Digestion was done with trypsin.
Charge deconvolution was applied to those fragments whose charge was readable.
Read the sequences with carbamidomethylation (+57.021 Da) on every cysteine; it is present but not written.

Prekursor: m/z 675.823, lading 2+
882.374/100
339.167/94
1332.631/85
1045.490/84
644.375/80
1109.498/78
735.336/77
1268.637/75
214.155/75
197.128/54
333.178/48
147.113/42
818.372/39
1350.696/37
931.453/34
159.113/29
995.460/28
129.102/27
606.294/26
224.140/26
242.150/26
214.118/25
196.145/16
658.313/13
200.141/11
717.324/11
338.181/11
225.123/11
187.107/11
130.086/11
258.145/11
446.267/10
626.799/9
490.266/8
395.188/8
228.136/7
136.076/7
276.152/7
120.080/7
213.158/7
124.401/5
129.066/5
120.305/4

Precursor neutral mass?
Taking the proton mass 1.00728 off the m/z and then multiplying by 2 gives 1349.631 Da.

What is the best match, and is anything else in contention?
QLNLM(ox)ECLGEK (99%)

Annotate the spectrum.
m/z 129.102: y1-H2O
m/z 130.086: y1-NH3
m/z 147.113: y1
m/z 200.141: internal-LN-CO
m/z 214.155: a2
m/z 224.140: b2-H2O
m/z 225.123: b2-NH3
m/z 228.136: internal-LN
m/z 242.150: b2
m/z 258.145: y2-H2O
m/z 333.178: y3
m/z 338.181: b3-H2O
m/z 339.167: b3-NH3
m/z 446.267: y4
m/z 606.294: y5
m/z 717.324: y6-H2O
m/z 735.336: y6
m/z 818.372: y7-CH4SO
m/z 882.374: y7
m/z 931.453: y8-CH4SO
m/z 995.460: y8
m/z 1109.498: y9

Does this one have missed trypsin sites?
No.